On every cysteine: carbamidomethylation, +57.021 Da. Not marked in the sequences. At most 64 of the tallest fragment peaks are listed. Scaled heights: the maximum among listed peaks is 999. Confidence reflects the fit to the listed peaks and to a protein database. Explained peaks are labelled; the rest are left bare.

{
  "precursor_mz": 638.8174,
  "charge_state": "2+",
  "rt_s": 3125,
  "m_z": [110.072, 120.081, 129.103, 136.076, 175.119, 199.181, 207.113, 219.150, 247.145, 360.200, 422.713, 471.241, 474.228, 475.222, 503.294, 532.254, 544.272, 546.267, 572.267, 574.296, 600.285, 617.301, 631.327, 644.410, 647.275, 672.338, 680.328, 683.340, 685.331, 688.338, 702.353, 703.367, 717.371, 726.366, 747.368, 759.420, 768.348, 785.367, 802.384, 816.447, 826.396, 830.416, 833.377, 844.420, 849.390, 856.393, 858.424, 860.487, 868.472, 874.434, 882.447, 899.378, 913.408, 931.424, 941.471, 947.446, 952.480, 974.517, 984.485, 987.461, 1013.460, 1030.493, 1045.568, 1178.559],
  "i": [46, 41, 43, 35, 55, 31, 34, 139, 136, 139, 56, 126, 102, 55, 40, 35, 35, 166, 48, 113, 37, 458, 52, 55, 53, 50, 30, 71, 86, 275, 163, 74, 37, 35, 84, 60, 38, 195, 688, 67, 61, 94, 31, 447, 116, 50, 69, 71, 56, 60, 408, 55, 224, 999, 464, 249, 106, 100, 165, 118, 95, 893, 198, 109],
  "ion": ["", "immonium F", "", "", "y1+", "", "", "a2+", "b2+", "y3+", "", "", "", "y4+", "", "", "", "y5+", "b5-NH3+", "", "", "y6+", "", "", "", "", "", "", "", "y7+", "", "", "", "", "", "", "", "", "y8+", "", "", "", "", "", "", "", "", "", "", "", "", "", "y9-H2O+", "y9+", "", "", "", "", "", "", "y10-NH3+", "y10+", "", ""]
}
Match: VFVENAAADANR, probability 99%
PTMs: none
Formula: C54H85N17O19
Calculated mass: 1275.6208 Da
Mass error: -0.4 ppm
Explained intensity: 47%
From protein: Transducin beta-like protein 1 (TgTBL1) (BN1205_093270, B6KA05)
Protein positions: 535-546
Protein's organism: Toxoplasma gondii
Precursor neutral mass: 1275.620 Da
Order taken from the database: V1-F2, A10-N11

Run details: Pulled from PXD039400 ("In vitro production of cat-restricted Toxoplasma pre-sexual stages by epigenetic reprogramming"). Species listed for the study: Homo sapiens and Toxoplasma gondii RH. The sample: strain: RH AP2XII-1 mAID / AP2XI-2 mAID; material: infected human foreskin fibroblast cells; genotype: AP2XII-1 and AP2XI-2 conditional double knockdown (auxin-inducible degron); treatment: indole-3-acetic acid (AP2 depletion); time: 48 h; medium: DMEM with 10% fetal bovine serum. Proteins were proteolysed with trypsin. Instrument for these spectra: Q Exactive HF.